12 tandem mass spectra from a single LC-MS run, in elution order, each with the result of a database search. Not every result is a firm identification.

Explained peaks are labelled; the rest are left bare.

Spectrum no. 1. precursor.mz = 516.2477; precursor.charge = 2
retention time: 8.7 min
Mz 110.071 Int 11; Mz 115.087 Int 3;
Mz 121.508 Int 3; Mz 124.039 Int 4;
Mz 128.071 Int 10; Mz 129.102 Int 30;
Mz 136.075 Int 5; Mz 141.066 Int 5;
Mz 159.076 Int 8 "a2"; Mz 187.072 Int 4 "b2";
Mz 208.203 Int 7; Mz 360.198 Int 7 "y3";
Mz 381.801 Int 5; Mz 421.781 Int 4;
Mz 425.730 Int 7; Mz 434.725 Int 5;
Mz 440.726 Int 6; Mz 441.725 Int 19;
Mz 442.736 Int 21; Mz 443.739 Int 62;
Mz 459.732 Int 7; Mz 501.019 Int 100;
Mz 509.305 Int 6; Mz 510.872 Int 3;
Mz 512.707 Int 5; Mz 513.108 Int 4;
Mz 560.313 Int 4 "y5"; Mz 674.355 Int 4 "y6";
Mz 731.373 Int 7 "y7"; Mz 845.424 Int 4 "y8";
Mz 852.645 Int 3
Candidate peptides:
* DANGNTVQGR [probable]
Modified residues: none
Precursor error: +1.6 ppm
Matched intensity: 10%

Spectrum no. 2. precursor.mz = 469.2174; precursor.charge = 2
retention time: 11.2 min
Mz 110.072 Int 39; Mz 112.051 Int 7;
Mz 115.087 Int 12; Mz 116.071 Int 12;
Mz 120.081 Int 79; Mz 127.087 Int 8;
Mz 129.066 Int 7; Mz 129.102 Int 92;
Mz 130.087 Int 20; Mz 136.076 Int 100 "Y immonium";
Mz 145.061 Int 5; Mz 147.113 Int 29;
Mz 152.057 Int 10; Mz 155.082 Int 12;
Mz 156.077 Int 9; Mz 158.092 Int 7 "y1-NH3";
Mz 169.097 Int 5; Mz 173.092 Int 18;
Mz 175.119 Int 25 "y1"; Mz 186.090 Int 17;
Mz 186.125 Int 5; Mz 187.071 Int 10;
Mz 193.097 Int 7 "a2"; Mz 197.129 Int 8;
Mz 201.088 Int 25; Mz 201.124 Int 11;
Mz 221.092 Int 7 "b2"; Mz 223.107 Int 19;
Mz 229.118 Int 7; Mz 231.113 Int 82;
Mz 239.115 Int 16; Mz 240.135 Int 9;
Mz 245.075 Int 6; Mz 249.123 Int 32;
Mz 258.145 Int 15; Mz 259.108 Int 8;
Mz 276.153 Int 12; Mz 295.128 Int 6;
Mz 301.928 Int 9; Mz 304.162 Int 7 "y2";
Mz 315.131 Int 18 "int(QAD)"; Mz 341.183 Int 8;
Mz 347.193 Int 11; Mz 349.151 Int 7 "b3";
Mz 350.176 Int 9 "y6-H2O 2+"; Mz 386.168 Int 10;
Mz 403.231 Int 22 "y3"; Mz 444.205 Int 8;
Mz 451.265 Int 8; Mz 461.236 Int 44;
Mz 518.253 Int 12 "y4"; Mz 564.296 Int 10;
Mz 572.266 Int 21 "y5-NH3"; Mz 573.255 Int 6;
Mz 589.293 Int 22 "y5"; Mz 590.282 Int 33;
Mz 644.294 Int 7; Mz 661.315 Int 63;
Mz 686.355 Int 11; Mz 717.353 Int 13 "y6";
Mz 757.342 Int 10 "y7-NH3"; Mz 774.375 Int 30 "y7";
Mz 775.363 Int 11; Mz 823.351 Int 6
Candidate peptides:
* YGQADVER [probable]
Modified residues: none
Precursor error: -10.5 ppm
Matched intensity: 26%
Likely co-fragmented peptide: EFAENAEK, charge 2, m/z 469.22; its peaks: y1 147.113, y2 276.153, y3 347.193, y4 461.236, y5 590.282, y6 661.315

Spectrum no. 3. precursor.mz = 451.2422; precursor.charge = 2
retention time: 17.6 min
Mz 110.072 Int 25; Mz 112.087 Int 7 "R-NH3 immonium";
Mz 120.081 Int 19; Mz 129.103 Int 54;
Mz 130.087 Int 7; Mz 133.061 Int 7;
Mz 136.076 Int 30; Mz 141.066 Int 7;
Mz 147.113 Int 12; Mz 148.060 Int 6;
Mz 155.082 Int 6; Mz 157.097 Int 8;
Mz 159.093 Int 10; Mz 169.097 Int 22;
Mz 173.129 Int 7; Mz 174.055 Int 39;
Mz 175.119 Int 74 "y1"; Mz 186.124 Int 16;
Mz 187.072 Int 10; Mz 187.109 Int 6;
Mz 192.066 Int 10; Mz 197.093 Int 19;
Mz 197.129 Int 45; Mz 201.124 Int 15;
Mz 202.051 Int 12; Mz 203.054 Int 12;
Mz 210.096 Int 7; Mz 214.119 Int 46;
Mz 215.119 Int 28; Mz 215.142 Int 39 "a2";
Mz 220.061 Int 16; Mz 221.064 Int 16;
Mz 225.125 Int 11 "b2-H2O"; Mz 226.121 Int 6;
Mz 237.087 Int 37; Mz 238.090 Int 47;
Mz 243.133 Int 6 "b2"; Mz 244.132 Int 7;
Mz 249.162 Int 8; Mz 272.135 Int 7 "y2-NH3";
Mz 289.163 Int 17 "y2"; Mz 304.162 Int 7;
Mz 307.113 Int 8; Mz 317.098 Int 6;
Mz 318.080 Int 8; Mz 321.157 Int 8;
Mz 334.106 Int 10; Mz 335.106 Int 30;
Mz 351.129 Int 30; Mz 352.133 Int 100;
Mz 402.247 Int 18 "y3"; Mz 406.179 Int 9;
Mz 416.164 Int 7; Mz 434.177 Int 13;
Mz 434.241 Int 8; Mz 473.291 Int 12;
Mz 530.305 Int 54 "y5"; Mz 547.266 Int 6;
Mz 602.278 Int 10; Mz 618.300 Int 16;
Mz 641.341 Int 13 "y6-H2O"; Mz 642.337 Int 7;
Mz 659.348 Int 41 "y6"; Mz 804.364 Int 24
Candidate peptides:
* ELEGALNR [probable]
Modified residues: none
Precursor error: +3.7 ppm
Matched intensity: 24%

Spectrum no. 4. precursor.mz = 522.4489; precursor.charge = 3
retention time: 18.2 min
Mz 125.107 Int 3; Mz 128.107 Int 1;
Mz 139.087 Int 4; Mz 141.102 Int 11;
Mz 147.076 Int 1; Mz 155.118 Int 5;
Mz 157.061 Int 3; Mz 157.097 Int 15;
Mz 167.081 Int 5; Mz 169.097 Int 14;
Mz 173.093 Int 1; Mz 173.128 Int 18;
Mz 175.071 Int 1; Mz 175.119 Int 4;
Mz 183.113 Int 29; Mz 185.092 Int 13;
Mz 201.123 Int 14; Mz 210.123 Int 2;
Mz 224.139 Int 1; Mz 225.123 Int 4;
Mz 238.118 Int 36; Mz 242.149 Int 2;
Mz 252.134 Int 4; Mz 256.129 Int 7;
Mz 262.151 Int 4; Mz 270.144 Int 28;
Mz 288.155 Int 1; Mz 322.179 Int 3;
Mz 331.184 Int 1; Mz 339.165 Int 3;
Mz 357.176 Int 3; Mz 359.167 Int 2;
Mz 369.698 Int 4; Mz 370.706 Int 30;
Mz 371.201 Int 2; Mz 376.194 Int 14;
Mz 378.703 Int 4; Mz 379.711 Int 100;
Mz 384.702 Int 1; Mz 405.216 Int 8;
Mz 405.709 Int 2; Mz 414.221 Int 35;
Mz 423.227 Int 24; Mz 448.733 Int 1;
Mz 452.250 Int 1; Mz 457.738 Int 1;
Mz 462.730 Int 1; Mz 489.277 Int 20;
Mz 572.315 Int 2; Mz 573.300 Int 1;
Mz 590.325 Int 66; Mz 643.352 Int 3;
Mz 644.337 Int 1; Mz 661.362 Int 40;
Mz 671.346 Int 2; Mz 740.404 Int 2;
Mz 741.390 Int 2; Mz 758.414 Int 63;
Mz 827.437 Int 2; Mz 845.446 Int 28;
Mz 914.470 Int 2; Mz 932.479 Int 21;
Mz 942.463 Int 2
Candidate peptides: no confident match
Some peaks fit a peptide that may have been co-isolated: LSSPATLNSR, charge 2, m/z 523.29; its peaks: y1 175.119, b2 201.123, y2 262.151, b3 288.155, y3 376.194, y4 489.277, y5 590.325, y6 661.362, y7 758.414, y8 845.446, y9 932.479

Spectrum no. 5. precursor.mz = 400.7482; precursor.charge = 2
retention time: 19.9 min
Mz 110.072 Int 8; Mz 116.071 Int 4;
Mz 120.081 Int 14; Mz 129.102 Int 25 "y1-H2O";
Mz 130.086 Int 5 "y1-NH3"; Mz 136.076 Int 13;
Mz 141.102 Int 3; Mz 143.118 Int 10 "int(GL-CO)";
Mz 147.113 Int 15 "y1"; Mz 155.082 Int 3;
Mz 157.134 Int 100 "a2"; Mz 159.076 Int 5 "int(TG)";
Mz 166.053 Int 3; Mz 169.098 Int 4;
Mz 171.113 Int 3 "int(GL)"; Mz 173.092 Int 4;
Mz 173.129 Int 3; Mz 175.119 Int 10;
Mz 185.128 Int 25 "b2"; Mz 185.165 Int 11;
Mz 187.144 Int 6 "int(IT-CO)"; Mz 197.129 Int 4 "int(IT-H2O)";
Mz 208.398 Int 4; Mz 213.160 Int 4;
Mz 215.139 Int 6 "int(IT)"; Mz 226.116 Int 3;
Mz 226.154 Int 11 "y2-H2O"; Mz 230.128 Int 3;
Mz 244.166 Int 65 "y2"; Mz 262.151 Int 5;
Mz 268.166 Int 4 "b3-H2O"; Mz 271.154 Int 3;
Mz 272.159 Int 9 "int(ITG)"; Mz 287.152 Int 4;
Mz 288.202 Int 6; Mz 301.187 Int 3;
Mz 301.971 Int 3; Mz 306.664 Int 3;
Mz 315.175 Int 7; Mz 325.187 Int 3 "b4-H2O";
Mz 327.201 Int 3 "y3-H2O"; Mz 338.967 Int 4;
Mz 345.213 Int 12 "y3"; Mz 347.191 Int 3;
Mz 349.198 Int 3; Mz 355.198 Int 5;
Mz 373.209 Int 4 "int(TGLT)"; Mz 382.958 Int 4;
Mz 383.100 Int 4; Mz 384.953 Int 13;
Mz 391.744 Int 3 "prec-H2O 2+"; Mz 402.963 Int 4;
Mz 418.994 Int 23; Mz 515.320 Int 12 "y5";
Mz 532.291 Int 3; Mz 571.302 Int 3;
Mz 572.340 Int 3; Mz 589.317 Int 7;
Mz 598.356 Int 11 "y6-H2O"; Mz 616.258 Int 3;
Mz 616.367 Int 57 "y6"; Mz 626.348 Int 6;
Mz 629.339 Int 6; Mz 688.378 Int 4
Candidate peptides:
* AITGLTPK [probable]
Modified residues: none
Precursor error: +1.9 ppm
Matched intensity: 64%

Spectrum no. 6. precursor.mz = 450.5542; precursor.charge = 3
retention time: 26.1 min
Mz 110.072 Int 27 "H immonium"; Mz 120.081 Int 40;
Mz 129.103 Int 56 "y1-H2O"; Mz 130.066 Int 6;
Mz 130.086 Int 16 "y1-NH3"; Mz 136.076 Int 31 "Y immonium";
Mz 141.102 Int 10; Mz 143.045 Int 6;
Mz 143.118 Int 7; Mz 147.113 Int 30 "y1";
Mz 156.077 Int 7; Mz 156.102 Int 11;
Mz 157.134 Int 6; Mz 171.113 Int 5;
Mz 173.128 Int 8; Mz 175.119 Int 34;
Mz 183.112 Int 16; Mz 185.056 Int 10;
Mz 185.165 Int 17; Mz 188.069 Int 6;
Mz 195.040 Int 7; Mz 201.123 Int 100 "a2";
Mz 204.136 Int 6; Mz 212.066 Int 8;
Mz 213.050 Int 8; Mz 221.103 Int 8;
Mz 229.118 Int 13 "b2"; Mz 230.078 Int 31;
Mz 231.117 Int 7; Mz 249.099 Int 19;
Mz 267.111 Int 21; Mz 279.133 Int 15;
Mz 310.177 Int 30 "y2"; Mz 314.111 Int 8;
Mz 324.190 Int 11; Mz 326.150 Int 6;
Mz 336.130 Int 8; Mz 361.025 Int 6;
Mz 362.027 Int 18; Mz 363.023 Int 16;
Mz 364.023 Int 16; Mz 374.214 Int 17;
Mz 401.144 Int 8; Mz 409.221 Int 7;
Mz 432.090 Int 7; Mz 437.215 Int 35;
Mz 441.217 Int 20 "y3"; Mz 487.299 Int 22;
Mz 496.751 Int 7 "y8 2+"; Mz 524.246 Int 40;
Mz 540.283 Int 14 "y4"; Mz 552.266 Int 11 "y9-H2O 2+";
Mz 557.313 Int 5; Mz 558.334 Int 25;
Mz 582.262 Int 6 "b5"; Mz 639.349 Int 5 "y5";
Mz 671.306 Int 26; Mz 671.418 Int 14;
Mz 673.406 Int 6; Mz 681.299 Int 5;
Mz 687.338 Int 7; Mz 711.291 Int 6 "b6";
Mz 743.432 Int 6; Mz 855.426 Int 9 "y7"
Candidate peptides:
* DIEHSEVVMYK [secure]
Modified residues: none
Precursor error: +5.5 ppm
Matched intensity: 38%

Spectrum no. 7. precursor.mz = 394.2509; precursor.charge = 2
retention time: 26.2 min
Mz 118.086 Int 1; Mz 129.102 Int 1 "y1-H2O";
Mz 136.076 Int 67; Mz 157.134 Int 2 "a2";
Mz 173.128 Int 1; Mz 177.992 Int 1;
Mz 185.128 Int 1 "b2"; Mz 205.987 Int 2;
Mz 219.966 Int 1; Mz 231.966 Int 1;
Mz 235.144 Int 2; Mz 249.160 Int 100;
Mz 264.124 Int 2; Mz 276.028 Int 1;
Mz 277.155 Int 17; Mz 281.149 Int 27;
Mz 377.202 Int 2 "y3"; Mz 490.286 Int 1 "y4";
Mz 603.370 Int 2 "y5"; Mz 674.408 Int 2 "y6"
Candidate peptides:
* IAILTEK [uncertain]
* IALELTK [outside chance]
The fragments do not clearly separate these candidates.

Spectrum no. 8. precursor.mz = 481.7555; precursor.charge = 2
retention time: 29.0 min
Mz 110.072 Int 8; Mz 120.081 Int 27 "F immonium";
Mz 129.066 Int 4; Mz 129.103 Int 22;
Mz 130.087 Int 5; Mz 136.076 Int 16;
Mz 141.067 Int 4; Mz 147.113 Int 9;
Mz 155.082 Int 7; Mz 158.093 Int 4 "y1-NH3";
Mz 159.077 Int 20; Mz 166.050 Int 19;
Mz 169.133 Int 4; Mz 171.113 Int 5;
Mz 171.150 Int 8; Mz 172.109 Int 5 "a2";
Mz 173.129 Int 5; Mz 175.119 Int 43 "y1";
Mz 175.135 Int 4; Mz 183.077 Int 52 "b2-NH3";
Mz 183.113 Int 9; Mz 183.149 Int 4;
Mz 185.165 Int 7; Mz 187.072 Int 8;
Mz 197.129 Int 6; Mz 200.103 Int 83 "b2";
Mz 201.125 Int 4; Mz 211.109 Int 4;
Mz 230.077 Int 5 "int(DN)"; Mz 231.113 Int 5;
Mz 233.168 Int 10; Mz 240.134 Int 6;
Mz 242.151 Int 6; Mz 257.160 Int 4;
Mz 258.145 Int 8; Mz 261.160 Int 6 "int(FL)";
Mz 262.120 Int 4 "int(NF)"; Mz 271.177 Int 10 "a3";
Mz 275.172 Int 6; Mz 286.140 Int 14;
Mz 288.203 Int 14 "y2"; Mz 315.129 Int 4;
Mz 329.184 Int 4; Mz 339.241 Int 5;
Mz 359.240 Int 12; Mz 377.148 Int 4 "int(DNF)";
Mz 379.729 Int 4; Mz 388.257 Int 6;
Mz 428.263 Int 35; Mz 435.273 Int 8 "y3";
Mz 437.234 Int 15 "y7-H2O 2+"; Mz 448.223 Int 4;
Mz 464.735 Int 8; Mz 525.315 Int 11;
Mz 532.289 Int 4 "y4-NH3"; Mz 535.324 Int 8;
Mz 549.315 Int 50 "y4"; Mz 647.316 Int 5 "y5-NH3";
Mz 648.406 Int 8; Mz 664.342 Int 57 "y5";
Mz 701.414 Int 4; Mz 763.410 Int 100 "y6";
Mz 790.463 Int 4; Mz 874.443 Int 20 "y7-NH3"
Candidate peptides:
* AQVDNFLR [secure]
Modified residues: none
Precursor error: -1.7 ppm
Matched intensity: 59%

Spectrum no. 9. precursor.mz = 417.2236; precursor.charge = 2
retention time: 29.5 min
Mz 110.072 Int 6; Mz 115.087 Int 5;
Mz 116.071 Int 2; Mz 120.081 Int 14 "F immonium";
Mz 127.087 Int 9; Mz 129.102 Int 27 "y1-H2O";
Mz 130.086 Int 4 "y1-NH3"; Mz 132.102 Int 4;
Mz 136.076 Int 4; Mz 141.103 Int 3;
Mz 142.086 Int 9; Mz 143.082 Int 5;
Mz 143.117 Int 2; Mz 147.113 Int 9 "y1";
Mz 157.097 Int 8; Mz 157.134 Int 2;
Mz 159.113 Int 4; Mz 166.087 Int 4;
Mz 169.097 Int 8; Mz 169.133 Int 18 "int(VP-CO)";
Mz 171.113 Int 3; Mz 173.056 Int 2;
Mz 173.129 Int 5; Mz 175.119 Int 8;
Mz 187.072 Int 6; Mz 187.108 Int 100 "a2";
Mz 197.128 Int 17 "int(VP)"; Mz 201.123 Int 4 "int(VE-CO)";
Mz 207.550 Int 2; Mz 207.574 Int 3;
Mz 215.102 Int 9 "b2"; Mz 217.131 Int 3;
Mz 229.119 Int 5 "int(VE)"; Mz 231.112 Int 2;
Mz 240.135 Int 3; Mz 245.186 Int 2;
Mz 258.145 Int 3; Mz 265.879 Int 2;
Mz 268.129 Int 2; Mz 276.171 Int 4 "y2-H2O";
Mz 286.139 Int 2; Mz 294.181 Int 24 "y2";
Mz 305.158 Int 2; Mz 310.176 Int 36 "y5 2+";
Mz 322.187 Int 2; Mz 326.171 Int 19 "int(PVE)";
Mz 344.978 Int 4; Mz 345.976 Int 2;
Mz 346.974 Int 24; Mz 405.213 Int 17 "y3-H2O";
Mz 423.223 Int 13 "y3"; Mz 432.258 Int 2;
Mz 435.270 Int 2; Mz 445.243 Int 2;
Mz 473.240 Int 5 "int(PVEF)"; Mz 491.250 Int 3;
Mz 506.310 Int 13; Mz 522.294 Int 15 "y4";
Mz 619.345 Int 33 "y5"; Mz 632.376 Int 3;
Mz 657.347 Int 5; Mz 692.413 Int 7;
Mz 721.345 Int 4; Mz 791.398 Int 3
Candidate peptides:
* DVPVEFK [probable]
Modified residues: none
Precursor error: -0.5 ppm
Matched intensity: 65%

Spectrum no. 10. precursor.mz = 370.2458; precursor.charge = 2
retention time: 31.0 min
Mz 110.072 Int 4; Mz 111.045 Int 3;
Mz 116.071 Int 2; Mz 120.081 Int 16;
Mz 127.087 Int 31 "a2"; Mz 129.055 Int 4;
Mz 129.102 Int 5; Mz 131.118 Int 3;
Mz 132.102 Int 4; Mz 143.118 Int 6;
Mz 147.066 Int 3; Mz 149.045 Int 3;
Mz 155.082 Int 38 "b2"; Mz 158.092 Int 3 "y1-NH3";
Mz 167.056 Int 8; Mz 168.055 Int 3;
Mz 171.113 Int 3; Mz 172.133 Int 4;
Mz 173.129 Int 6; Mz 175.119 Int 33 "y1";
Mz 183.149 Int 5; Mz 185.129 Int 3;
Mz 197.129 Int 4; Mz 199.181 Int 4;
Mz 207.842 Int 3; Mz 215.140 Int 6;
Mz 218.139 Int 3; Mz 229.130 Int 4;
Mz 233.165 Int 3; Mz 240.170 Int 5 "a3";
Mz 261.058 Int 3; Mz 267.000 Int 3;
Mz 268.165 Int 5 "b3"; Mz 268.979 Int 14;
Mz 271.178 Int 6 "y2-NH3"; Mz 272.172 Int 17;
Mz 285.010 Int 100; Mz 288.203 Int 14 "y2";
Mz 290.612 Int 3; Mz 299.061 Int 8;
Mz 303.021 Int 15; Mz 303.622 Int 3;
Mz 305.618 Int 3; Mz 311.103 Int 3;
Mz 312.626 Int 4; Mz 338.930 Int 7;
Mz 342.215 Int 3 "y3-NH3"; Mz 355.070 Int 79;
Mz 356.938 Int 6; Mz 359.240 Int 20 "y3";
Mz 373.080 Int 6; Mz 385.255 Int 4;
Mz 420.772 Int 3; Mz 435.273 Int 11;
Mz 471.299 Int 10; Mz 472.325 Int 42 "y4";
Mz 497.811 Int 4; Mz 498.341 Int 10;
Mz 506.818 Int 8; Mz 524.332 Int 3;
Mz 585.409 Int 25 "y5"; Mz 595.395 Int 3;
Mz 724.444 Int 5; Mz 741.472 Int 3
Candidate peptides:
* GPIIALR [favoured]

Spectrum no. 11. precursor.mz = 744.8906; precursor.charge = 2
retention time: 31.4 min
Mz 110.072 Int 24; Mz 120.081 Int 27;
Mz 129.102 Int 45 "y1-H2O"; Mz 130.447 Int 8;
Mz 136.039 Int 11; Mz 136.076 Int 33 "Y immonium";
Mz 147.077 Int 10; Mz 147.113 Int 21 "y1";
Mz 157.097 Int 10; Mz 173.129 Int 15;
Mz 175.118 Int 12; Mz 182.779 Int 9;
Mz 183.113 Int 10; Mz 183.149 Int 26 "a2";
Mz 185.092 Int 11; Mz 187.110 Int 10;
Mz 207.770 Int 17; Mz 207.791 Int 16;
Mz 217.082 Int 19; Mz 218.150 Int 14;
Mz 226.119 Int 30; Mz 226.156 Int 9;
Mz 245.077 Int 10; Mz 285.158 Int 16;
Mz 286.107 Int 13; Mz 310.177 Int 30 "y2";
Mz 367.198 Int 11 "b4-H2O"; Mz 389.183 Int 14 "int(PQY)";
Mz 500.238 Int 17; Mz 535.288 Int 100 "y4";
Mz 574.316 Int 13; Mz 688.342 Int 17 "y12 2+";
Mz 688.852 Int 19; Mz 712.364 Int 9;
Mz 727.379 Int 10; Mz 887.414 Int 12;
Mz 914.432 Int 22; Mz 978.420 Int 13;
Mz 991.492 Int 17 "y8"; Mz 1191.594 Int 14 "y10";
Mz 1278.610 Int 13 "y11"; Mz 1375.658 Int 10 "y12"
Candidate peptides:
* LPSSLDQNVPQYK [probable]
Modified residues: none
Precursor error: +3.1 ppm
Matched intensity: 46%

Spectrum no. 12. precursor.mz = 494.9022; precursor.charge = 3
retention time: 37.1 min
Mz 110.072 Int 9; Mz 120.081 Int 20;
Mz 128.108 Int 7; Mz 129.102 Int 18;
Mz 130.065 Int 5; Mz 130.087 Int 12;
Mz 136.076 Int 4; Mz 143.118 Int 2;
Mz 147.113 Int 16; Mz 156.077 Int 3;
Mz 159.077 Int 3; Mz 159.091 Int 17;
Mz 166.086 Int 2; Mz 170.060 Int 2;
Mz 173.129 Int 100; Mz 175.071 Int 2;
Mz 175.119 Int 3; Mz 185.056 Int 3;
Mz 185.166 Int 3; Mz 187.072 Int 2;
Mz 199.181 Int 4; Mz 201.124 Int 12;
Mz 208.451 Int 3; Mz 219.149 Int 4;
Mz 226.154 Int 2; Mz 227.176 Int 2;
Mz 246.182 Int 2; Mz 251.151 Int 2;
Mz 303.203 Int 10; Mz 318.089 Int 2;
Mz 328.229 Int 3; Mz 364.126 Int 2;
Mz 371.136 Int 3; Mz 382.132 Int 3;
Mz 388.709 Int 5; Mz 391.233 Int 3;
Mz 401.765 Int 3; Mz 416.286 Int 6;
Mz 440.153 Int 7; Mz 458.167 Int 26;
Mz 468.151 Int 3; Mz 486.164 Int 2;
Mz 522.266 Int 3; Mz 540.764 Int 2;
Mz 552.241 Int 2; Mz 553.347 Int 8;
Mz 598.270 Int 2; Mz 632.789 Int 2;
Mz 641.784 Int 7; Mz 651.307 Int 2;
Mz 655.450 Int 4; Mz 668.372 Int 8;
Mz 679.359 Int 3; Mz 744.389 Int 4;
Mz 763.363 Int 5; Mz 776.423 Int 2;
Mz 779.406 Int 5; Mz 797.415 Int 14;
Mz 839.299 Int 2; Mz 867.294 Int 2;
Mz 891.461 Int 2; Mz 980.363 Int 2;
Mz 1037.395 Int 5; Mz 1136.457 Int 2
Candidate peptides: no peptide assigned

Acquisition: The sample was digested using trypsin. MS/MS on Q Exactive, fragmentation by HCD.